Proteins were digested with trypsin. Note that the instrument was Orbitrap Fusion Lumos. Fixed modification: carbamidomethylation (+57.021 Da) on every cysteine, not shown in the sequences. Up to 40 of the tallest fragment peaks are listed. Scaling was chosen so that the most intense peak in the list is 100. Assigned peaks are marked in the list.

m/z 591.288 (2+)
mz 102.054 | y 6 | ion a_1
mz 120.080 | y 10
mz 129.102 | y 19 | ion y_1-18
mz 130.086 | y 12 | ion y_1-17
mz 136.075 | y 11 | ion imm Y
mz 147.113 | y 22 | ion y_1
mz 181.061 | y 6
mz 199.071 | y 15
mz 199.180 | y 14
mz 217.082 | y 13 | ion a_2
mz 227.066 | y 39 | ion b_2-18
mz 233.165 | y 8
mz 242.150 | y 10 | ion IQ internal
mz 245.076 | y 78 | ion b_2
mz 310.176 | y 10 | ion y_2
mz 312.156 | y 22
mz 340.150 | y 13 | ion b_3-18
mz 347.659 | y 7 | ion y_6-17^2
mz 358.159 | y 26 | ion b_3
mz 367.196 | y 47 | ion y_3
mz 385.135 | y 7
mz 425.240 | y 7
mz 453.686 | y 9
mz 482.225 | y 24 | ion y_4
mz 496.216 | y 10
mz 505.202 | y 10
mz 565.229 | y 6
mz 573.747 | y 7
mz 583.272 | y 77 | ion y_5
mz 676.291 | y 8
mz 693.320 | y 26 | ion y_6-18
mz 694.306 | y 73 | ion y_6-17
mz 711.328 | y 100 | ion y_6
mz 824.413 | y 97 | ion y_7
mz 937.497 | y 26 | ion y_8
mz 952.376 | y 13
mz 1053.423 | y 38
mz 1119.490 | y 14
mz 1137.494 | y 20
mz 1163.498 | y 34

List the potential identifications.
{"EDIIQTDGYK": "99%"}

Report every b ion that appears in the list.
b2 and b3.

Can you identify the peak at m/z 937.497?
The peak at m/z 937.497 is assigned to y_8, which represents the last 8 residues (IIQTDGYK), charge 1+.

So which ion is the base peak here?
At m/z 711.328: y_6, corresponding to the last 6 residues (QTDGYK), charge 1+.

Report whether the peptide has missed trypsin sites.
None were missed.